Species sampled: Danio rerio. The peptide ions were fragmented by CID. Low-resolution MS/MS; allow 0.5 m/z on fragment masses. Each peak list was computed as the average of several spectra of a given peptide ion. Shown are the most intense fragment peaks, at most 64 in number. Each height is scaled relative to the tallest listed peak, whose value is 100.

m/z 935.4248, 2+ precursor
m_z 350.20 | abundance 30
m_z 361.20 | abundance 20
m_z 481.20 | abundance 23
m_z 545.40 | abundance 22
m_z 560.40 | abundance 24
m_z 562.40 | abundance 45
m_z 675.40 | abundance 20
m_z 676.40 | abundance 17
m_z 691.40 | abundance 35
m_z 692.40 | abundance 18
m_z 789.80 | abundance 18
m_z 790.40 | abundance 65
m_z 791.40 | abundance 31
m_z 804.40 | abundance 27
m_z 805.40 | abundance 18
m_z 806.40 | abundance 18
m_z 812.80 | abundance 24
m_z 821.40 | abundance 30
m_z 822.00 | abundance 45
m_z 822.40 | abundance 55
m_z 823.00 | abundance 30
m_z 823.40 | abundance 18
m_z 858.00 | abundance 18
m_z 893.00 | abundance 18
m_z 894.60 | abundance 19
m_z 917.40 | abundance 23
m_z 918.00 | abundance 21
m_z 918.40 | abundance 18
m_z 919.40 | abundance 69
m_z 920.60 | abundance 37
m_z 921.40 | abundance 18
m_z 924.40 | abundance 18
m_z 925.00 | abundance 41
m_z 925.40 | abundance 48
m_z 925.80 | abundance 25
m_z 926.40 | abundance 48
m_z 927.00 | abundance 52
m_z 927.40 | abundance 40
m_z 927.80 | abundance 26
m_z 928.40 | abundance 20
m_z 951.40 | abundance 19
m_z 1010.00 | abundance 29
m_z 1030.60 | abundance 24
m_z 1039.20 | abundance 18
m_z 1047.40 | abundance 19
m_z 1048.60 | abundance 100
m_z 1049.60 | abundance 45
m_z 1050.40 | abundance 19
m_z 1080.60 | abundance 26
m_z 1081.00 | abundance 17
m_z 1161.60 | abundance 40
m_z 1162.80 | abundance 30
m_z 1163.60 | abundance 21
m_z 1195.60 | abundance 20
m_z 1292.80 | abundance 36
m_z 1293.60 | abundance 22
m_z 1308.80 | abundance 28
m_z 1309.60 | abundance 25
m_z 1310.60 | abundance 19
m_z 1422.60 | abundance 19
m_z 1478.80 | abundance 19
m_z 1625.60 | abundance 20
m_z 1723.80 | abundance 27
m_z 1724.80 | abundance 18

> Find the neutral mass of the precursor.
First m/z − 1.00728, then × 2: 1868.835 Da.

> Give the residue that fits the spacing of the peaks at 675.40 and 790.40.
The spacing of 115.00 matches aspartate (D), whose residue mass is 115.03.

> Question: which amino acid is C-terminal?
Lysine, written K.

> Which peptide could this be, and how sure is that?
EVYGEMLEEDINSDVK, high

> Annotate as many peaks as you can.
y3 +DVK 361.20 | y5 +NS 562.40 | y6 +I 675.40 | y7 +D 790.40 | y8 +E 919.40 | y9 +E 1048.60 | y10 +L 1161.60 | y11 +M 1292.80 | y13 +GE 1478.80 | y14²⁺ +Y 821.40 | b7 822.40 | b8 +E 951.40 | b9 +E 1080.60 | b10 +D 1195.60 | b11 +I 1308.80 | b12 +N 1422.60 | b15 +SDV 1723.80 | y5-NH3 545.40 | y9-H2O 1030.60 | b5-H2O 560.40 | b6-H2O 691.40 | b7-H2O 804.40 | b6-H2O+i 692.40 | y7+i 791.40 | b7-H2O+i 805.40 | y8+i 920.60 | y9+i 1049.60 | b15+i 1724.80

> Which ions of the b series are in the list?
b7, b8, b9, b10, b11, b12 and b15.

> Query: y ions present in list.
y3, y5, y6, y7, y8, y9, y10, y11, y13 and y14.